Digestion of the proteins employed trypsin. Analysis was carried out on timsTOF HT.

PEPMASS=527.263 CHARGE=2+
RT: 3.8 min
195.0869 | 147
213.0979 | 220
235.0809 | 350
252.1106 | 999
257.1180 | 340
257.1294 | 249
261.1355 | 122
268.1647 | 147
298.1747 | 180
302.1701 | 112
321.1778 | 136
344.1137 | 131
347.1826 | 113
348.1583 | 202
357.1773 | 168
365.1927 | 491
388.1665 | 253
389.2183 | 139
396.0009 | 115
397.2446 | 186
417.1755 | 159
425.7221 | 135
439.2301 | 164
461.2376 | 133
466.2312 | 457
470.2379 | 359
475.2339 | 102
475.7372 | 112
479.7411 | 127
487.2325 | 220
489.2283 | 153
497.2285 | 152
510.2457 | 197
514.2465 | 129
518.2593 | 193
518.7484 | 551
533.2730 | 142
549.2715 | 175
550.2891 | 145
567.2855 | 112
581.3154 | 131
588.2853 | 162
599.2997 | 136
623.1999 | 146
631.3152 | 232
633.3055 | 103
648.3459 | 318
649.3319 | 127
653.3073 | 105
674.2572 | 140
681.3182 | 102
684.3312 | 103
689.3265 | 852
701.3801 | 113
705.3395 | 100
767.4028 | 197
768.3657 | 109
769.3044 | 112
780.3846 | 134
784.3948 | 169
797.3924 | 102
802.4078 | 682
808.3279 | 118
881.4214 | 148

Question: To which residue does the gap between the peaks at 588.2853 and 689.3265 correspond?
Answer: Delta = 101.0412; match: threonine (T) (residue mass 101.0477).

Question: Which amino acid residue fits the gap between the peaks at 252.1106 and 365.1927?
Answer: For a gap of 113.0821, the match is leucine or isoleucine (L/I), with residue mass 113.0841.

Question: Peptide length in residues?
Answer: 9 amino acid residues.

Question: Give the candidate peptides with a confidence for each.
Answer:
1. NHITTVMTH (very strong, 99%)

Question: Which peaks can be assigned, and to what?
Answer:
257.1294	y2+
388.1665	y3+
487.2325	y4+
588.2853	y5+
689.3265	y6+
802.4078	y7+
470.2379	y8++
252.1106	b2+
365.1927	b3+
567.2855	b5+
797.3924	b7+
784.3948	y7-H2O+
461.2376	y8-H2O++
235.0809	b2-NH3+
347.1826	b3-H2O+
549.2715	b5-H2O+
648.3459	b6-H2O+
649.3319	b6-NH3+
780.3846	b7-NH3+
881.4214	b8-NH3+
518.2593	p-H2O++
518.7484	p-NH3++
302.1701	int TTV

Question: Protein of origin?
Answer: Endo-1,4-beta-xylanase Z (xynZ, P10478), residues 624 to 632.

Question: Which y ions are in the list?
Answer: y2, y3, y4, y5, y6, y7 and y8.